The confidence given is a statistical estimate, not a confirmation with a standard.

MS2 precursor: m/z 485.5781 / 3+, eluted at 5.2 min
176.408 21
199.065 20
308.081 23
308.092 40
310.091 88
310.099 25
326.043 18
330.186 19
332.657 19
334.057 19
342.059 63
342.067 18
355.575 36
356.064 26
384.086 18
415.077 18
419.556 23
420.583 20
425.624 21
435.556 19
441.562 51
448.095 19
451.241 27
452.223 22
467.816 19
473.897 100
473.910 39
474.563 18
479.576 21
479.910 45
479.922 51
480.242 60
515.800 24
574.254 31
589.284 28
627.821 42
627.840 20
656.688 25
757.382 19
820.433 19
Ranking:
* EAHKSEIAHRYN: 0.90
Molecular formula: C62H95N21O20 | Monoisotopic mass: 1453.7062 Da | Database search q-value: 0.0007 | Protein match: Albumin (Alb, P07724) | Residues: 25-36 | Observed mass: 1453.712 Da | Order taken from the database: E1-A2, H3-A8, R10-N12
Peaks accounted for: b6-H2O++ at 332.657, y3+ at 452.223, precursor-H2O+++ at 479.576, precursor-NH3+++ at 479.910, precursor-NH3+++ isotope at 480.242, y4+ at 589.284, y10++ at 627.821

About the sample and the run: The analysed material came from Mus musculus. The sample: material: liver; extract: endogenous peptide extract. These are peptides measured without any protease digest. Mass spectrometer used: timsTOF HT.